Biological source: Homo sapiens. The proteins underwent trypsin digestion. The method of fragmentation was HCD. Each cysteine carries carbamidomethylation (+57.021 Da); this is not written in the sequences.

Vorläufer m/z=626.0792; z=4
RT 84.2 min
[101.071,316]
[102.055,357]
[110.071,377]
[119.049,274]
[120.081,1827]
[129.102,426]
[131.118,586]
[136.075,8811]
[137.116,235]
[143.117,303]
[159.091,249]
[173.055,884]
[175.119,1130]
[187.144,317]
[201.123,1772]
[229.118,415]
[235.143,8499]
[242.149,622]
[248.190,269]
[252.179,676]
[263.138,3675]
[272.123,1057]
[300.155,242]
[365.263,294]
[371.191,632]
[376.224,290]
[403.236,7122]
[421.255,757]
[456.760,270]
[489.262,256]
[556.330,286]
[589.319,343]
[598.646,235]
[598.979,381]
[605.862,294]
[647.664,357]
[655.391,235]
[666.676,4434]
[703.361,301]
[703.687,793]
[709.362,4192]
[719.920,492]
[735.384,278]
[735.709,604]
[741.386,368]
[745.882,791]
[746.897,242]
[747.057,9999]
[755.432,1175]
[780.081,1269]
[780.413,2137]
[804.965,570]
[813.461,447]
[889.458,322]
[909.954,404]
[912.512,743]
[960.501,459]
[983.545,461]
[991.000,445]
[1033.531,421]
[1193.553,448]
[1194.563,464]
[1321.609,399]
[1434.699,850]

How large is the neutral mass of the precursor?
Applying (m/z − 1.00728) × 4 yields 2500.288 Da.

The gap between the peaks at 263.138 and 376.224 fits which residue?
A gap of 113.086 fits leucine or isoleucine (L/I), residue mass 113.084.

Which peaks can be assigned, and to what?
175.12 y1 | 421.26 y3 | 403.24 y6^2+ | 489.26 y8^2+ | 589.32 y10^2+ | 745.88 y13^2+ | 598.65 y15^3+ | 647.66 y16^3+ | 666.68 y17^3+ | 709.36 y18^3+ | 747.06 y19^3+ | 780.08 y20^3+ | 263.14 b2 | 376.22 b3 | 991.00 y17-NH3^2+ | 235.14 a2 | 173.06 int(GD) | 201.12 int(TV) | 229.12 int(DL) | 242.15 int(LQ) | 272.12 int(VGD) | 101.07 immonium Q | 102.06 immonium E | 120.08 immonium F | 136.08 immonium Y | 598.98 y15^3+ isotope | 780.41 y20^3+ isotope

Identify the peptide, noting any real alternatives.
YVLQGFFRPSETVGDLRDFVR
Conf.: firm

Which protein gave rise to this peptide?
Tether containing UBX domain for GLUT4 (ASPSCR1, Q9BZE9), residues 401 to 421.

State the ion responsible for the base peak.
Peak at m/z 747.057, assigned y19^3+: the last 19 residues (LQGFFRPSETVGDLRDFVR), charge 3+.

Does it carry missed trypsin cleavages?
1 in total, after R17.

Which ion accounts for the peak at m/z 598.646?
The ion y15^3+ accounts for m/z 598.646: the last 15 residues (FRPSETVGDLRDFVR), charge 3+.